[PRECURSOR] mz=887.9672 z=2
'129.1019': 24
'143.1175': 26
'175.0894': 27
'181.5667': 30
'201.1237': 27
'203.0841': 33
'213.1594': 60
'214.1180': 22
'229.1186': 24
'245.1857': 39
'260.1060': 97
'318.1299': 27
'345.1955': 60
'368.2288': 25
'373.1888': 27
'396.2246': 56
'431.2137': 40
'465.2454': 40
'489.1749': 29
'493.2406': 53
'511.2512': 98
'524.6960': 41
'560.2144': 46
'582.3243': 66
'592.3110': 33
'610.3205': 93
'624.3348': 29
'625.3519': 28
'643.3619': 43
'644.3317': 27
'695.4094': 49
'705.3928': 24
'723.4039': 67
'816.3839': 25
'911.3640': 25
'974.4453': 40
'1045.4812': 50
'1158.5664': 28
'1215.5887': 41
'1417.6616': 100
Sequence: AMGIAGTDVAKEASDIIL
Confidence: highly likely
Modifications: none | Mass error: +0.9 ppm | Intensity explained: 26% | Backbone bonds with an ion: 7 of 17 | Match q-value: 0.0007 | Neutral mass: 1773.920 Da
Fragment ions:
'129.1019': 24 ?
'143.1175': 26 ?
'175.0894': 27 a2
'181.5667': 30 ?
'201.1237': 27 ?
'203.0841': 33 b2
'213.1594': 60 ?
'214.1180': 22 ?
'229.1186': 24 ?
'245.1857': 39 y2
'260.1060': 97 b3
'318.1299': 27 ?
'345.1955': 60 a4
'368.2288': 25 ?
'373.1888': 27 b4
'396.2246': 56 ?
'431.2137': 40 ?
'465.2454': 40 ?
'489.1749': 29 ?
'493.2406': 53 ?
'511.2512': 98 ?
'524.6960': 41 ?
'560.2144': 46 ?
'582.3243': 66 ?
'592.3110': 33 ?
'610.3205': 93 ?
'624.3348': 29 ?
'625.3519': 28 ?
'643.3619': 43 ?
'644.3317': 27 ?
'695.4094': 49 ?
'705.3928': 24 ?
'723.4039': 67 ?
'816.3839': 25 b9
'911.3640': 25 ?
'974.4453': 40 ?
'1045.4812': 50 ?
'1158.5664': 28 ?
'1215.5887': 41 b13
'1417.6616': 100 b15

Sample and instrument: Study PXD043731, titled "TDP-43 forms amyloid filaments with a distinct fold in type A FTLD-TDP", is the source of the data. Taxon: Homo sapiens. Peptides were produced with chymotrypsin as the protease. Note that the data were acquired on Orbitrap Eclipse with HCD fragmentation.